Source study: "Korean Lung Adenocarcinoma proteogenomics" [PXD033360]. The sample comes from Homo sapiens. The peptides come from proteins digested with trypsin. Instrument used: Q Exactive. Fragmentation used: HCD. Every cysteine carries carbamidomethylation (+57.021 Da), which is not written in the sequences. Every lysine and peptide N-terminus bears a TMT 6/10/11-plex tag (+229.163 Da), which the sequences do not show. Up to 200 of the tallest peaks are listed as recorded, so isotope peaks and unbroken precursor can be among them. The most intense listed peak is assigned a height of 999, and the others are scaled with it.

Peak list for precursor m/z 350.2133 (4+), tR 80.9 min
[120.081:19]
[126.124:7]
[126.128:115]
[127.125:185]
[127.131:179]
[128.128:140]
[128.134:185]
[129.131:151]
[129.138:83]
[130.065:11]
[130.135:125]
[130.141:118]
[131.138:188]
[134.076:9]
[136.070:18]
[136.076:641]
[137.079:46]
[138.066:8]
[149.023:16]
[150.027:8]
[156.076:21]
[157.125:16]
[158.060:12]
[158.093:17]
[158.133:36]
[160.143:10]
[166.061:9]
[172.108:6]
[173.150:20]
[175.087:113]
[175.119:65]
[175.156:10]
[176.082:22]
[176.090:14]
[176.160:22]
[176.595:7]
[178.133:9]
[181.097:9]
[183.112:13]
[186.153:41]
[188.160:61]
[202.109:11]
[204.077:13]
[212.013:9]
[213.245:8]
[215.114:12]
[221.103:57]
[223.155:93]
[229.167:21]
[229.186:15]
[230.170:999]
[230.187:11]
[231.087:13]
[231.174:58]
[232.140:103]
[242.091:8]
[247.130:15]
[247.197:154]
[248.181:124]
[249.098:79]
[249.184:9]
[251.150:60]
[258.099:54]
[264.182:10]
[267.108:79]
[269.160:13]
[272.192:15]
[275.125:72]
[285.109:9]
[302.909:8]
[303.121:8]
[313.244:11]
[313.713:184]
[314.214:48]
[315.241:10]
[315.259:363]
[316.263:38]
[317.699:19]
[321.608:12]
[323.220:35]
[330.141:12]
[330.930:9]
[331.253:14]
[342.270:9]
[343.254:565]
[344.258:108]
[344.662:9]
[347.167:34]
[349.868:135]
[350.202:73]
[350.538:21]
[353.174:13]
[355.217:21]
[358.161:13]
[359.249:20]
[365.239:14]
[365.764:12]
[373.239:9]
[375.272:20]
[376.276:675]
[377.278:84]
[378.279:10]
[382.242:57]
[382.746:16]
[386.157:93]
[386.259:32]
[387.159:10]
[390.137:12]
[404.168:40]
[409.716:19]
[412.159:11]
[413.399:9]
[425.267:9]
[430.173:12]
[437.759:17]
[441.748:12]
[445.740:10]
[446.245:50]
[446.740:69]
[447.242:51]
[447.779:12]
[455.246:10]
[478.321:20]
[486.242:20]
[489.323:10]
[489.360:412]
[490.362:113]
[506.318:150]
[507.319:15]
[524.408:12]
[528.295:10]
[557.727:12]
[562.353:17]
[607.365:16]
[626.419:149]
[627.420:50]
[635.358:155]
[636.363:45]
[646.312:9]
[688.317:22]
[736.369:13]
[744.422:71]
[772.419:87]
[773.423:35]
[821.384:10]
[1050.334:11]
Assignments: y1+ +K (376.276) | y2+ +I (489.360) | y3+ +H (626.419) | y3++ (313.713) | y4++ +H (382.242) | y6++ +YE (528.295) | b1+ +I (343.254) | b2+ +Y (506.318) | b3+ +E (635.358) | b4+ +H (772.419) | b5++ +H (455.246) | y1-NH3+ (359.249) | y5-H2O++ (437.759) | a1+ (315.259) | a2+ (478.321) | a3+ (607.365) | a4+ (744.422) | HI-CO internal (223.155) | HH-CO internal (247.130) | EH-H2O internal (249.098) | HI internal (251.150) | EH internal (267.108) | HH internal (275.125) | EHH-H2O internal (386.157) | EHH internal (404.168) | YEH-H2O internal (412.159) | YEH internal (430.173) | imm Y (136.076) | tag ion (230.170) | tag reporter (126.124) | tag reporter (126.128) | tag reporter (127.125) | tag reporter (127.131) | tag reporter (128.128) | tag reporter (128.134) | tag reporter (129.131) | tag reporter (129.138) | tag reporter (130.135) | tag reporter (130.141) | tag reporter (131.138) | imm Y iso1 (137.079) | tag ion iso1 (231.174) | y3++ iso1 (314.214) | a1+ iso1 (316.263) | b1+ iso1 (344.258) | y1+ iso1 (377.278) | y1+ iso2 (378.279) | y4++ iso1 (382.746) | EHH-H2O internal iso1 (387.159) | y2+ iso1 (490.362) | b2+ iso1 (507.319) | y3+ iso1 (627.420) | b3+ iso1 (636.363) | b4+ iso1 (773.423)
Plausible peptides:
1) IYEHHIK 99%
Precursor error: +0.6 ppm | Intensity explained: 77% | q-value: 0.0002 | Protein: Sterile alpha motif domain-containing protein 1 (SAMD1, Q6SPF0) | Protein positions: 515-521 | Measured neutral mass: 1396.824 Da | Order not shown by the fragments: none